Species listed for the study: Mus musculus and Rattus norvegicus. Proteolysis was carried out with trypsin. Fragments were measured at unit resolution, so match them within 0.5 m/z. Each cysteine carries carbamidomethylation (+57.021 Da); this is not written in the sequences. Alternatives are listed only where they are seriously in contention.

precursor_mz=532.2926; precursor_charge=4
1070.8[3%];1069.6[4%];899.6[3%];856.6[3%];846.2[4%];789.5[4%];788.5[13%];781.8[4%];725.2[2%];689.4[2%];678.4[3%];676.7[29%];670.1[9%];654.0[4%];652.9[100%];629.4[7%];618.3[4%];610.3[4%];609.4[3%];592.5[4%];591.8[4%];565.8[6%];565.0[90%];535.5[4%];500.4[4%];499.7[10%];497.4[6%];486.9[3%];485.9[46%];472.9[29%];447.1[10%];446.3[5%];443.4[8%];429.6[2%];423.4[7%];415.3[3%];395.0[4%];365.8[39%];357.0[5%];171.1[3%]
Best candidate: VAAGHE[Dehydrated]LQPLAIVDQRPSSR - likely, 80%
Identified fragments: {"446.3": "y4", "365.8": "y6(2+)", "423.4": "y7(2+)", "472.9": "y8(2+)", "565.0": "y10(2+)", "670.1": "y12(2+)", "447.1": "y12(3+)", "846.2": "y15(2+)", "652.9": "y18(3+)", "676.7": "y19(3+)", "171.1": "b2", "788.5": "b8", "395.0": "b8(2+)", "443.4": "b9(2+)", "499.7": "b10(2+)", "1069.6": "b11", "535.5": "b11(2+)", "789.5": "b8 isotope", "1070.8": "b11 isotope"}